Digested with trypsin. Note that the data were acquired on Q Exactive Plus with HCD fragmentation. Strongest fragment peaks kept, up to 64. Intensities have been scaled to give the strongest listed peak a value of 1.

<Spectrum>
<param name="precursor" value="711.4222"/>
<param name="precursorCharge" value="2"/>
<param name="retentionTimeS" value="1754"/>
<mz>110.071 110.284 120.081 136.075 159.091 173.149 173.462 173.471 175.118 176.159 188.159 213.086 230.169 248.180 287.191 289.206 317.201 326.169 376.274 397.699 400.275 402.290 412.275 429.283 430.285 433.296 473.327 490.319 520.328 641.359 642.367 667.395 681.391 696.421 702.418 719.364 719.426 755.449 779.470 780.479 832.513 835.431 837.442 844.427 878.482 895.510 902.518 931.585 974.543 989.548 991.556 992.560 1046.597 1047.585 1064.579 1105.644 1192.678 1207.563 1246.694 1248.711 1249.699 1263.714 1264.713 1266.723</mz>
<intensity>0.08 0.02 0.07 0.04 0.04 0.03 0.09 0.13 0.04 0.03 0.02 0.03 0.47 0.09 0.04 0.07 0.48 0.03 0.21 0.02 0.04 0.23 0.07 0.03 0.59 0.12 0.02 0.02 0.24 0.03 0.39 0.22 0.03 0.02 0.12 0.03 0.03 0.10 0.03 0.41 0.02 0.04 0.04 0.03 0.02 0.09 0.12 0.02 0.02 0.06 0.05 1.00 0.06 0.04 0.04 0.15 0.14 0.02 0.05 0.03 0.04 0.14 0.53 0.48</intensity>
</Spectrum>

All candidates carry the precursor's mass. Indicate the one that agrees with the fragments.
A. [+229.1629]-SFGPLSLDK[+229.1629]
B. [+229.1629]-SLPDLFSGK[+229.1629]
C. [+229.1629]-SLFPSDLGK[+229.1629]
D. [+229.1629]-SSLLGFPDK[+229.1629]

Which one? B, [+229.1629]-SLPDLFSGK[+229.1629].

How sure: 99%
Ions assigned: 120.081 imm. F, 213.086 internal PD, 230.169 intact tag, 289.206 a1, 317.201 b1, 326.169 internal LPD, 376.274 y1, 402.290 a2, 412.275 b2-H2O, 430.285 b2, 433.296 y2, 520.328 y3, 642.367 b4, 667.395 y4, 702.418 precursor-H2O²⁺, 755.449 b5, 780.479 y5, 878.482 y6-NH3, 895.510 y6, 902.518 b6, 974.543 y7-H2O, 989.548 b7, 992.560 y7, 1105.644 y8